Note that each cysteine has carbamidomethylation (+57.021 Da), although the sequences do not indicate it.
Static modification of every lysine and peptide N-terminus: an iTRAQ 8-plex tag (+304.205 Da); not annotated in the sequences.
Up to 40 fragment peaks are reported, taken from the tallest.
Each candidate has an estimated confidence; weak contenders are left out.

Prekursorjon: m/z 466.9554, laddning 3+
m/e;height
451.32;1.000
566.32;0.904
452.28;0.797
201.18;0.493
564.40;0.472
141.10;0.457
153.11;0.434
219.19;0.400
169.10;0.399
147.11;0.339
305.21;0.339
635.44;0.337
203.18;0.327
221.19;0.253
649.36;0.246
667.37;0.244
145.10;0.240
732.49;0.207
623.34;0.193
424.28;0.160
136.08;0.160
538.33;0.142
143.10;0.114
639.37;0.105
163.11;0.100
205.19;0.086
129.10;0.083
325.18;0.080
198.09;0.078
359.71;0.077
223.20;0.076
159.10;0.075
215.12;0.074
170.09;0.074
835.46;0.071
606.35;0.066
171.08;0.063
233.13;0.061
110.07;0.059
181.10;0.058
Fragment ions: 451.32 y1, 564.40 y2, 635.44 y3, 732.49 y4, 452.28 b1, 566.32 b2, 667.37 b3, 649.36 b3-H2O, 424.28 a1, 538.33 a2, 639.37 a3, 169.10 internal-PA, 305.21 cleaved tag
Best hit: FNTPALK (confident)
Formula: C51[13C]14H107N15[15N]2O16 | Calculated mass: 1397.8492 Da | Bonds covered: 6 of 6 | Protein match: Tyrosine--tRNA ligase (YARS1, A0A452EL91) | Position in protein: 328-334 | Observed mass: 1397.844 Da | Order taken from the database: none

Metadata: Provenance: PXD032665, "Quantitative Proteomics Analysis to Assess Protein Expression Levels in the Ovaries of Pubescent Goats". Organism(s): Capra hircus. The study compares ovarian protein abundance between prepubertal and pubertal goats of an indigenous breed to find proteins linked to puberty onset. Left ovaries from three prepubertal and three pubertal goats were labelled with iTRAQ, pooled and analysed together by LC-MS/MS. Experimental condition: strain: Anhui white goat; material: ovary; itraq mix: prepubertal and pubertal ovaries. The digesting enzyme was trypsin. Which instrument? Q Exactive HF.